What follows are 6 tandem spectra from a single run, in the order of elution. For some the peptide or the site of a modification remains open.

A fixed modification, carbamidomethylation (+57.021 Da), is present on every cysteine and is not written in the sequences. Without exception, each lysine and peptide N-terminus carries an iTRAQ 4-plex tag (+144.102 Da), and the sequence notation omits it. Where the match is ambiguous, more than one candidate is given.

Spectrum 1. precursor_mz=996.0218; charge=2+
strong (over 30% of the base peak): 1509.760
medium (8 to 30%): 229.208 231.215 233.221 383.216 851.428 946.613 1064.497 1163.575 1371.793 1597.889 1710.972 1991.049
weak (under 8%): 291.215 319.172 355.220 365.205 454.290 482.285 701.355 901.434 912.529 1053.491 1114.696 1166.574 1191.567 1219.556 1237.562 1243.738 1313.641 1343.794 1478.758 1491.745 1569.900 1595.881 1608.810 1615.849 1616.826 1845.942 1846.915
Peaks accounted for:
| m/z | ion |
|---|---|
| 291.215 | y1 |
| 1053.491 | y8 |
| 1166.574 | y9 |
| 1313.641 | y10 |
| 1509.760 | y12 |
| 383.216 | b2 |
| 482.285 | b3 |
| 1491.745 | y12-H2O |
| 365.205 | b2-H2O |
| 355.220 | a2 |
| 454.290 | a3 |
| 1991.049 | precursor |
Likeliest peptide: THVPVFISDNMVGHK with a sodium ion in place of a proton (+21.982 Da) (unlocalised) (0.40)
Measured neutral mass: 1990.029 Da

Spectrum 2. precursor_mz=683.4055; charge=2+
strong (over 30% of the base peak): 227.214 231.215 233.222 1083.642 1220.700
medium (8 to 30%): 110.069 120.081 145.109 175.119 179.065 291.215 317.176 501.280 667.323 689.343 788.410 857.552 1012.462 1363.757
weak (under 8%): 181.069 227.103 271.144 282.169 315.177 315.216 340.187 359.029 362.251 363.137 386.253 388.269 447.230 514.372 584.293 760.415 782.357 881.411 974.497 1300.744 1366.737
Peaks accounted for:
| m/z | ion |
|---|---|
| 175.119 | y1 |
| 514.372 | y4 |
| 857.552 | y7 |
| 1083.642 | y9 |
| 282.169 | b1 |
| 340.187 | int(PEL) |
| 145.109 | cleaved tag |
Likeliest peptide: HPELTELLLR as its M+1 isotope (0.60)
Measured neutral mass: 1364.796 Da (M+1 peak)

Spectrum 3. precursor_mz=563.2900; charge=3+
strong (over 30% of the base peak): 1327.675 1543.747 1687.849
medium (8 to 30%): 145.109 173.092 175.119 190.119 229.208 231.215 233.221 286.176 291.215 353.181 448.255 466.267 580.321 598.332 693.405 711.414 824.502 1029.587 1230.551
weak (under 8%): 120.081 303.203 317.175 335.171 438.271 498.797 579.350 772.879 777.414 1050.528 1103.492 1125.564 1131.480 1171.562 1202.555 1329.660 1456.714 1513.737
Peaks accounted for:
| m/z | ion |
|---|---|
| 175.119 | y1 |
| 1456.714 | y13 |
| 1131.480 | b9 |
| 1230.551 | b10 |
| 1513.737 | b13 |
| 1103.492 | a9 |
| 1202.555 | a10 |
| 1687.849 | precursor |
| 145.109 | cleaved tag |
Likeliest peptide: SEPYSWSGAVLVAR with a sodium ion in place of a proton (+21.982 Da); the site is not settled (0.25)
Measured neutral mass: 1686.848 Da

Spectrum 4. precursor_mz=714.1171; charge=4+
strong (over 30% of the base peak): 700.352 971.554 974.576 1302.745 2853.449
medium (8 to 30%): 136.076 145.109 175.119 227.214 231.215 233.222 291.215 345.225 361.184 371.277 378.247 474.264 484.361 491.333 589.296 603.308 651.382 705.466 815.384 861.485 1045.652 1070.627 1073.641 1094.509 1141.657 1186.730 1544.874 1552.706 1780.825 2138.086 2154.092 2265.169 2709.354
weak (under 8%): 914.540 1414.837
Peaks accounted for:
| m/z | ion |
|---|---|
| 175.119 | y1 |
| 345.225 | y3 |
| 603.308 | y5 |
| 700.352 | y6 |
| 815.384 | y7 |
| 1552.706 | y14 |
| 1780.825 | y16 |
| 2265.169 | y19 |
| 361.184 | b2 |
| 474.264 | b3 |
| 589.296 | b4 |
| 861.485 | b5 |
| 974.576 | b6 |
| 1073.641 | b7 |
| 1186.730 | b8 |
| 651.382 | b9++ |
| 1414.837 | b10 |
| 2154.092 | b17 |
| 1045.652 | a7 |
| 2853.449 | precursor |
| 145.109 | cleaved tag |
Likeliest peptide: TDLDKLVLDIETDGSIDPEEAVR, carrying a sodium ion in place of a proton (+21.982 Da) at an undetermined site (0.90)
Source protein: DNA-directed RNA polymerase subunit alpha (rpoA, Q5F5V2); Measured neutral mass: 2852.439 Da

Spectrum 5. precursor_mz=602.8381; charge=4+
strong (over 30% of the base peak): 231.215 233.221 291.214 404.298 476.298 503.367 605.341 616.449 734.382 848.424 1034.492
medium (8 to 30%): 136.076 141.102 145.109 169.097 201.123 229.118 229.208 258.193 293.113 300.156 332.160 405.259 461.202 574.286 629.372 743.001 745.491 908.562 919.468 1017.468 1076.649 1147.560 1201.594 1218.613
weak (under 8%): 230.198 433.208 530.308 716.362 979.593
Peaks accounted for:
| m/z | ion |
|---|---|
| 291.214 | y1 |
| 404.298 | y2 |
| 503.367 | y3 |
| 616.449 | y4 |
| 745.491 | y5 |
| 908.562 | y6 |
| 979.593 | y7 |
| 1076.649 | y8 |
| 258.193 | b1 |
| 405.259 | b2 |
| 476.298 | b3 |
| 605.341 | b4 |
| 734.382 | b5 |
| 848.424 | b6 |
| 919.468 | b7 |
| 1034.492 | b8 |
| 1147.560 | b9 |
| 1218.613 | b10 |
| 530.308 | y8-NH3++ |
| 1017.468 | b8-NH3 |
| 1201.594 | b10-NH3 |
| 230.198 | a1 |
| 141.102 | int(PA-CO) |
| 169.097 | int(PA) |
| 201.123 | int(DL-CO) |
| 229.118 | int(DL) |
| 293.113 | int(YE) |
| 300.156 | int(ADL) |
| 332.160 | int(PAY) |
| 461.202 | int(PAYE) |
| 574.286 | int(PAYEL) |
| 136.076 | imm Y |
| 145.109 | cleaved tag |
Likeliest peptide: LFAEENADLALPAYELVLK as its M+1 isotope (0.99)
Molecular formula: C107[13C]6H179N23[15N]2O32; Source protein: Glycine--tRNA ligase alpha subunit (glyQ, B4RJG2); Measured neutral mass: 2407.323 Da (M+1 peak)

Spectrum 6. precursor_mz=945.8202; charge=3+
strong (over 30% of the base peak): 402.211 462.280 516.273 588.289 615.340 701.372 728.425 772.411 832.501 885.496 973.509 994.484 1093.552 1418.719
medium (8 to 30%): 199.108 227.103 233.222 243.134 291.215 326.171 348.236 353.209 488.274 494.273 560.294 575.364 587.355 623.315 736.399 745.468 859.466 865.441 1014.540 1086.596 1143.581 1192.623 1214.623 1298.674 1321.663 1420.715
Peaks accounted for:
| m/z | ion |
|---|---|
| 291.215 | y1 |
| 348.236 | y2 |
| 462.280 | y3 |
| 575.364 | y4 |
| 745.468 | y6 |
| 832.501 | y7 |
| 402.211 | b3 |
| 588.289 | b4 |
| 701.372 | b5 |
| 772.411 | b6 |
| 885.496 | b7 |
| 1014.540 | b8 |
| 1143.581 | b9 |
| 1214.623 | b10 |
| 560.294 | a4 |
Likeliest peptide: AADWIALEEAM[Oxidation]EN[Deamidated]GNILSGIINGK as its M+1 isotope (0.70) or AADWIALEEAM[Oxidation]ENGN[Deamidated]ILSGIINGK as its M+1 isotope (0.20)
Measured neutral mass: 2834.439 Da (M+1 peak)

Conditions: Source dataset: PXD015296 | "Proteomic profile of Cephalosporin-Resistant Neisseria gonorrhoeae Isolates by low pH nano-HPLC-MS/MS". Derived from Neisseria gonorrhoeae. Experimental condition: material: cells; medium: GC agar; time: 20 h growth; extract: whole-cell lysate, tryptic peptides; itraq channels: reference strain ATCC 49226 (114) and three cephalosporin-resistant clinical isolates (115, 116, 117). Protein digestion was performed with trypsin. MS instrument: Q Exactive.